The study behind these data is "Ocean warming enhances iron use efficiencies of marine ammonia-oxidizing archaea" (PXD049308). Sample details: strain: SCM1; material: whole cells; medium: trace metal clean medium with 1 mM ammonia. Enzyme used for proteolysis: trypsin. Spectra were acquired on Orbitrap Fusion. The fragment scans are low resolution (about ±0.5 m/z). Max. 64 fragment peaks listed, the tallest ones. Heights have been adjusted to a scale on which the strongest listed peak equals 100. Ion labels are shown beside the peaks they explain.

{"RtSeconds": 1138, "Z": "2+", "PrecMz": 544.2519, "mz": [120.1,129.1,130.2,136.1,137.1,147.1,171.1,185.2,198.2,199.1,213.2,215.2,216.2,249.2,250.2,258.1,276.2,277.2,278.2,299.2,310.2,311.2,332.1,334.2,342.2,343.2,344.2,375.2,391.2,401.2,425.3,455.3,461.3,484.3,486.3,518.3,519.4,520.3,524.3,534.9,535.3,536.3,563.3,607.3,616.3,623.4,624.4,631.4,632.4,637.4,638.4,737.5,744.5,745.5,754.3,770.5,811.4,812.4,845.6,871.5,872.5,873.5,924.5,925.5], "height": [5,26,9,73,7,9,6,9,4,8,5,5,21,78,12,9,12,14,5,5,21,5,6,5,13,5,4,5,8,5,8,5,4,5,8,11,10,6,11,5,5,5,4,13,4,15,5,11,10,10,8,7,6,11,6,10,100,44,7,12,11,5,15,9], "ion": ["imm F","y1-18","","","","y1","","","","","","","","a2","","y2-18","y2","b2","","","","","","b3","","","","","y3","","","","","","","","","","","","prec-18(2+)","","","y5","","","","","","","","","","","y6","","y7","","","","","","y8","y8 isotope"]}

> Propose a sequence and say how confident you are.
{"YLGFSEDEK": "99%"}

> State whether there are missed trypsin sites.
None present.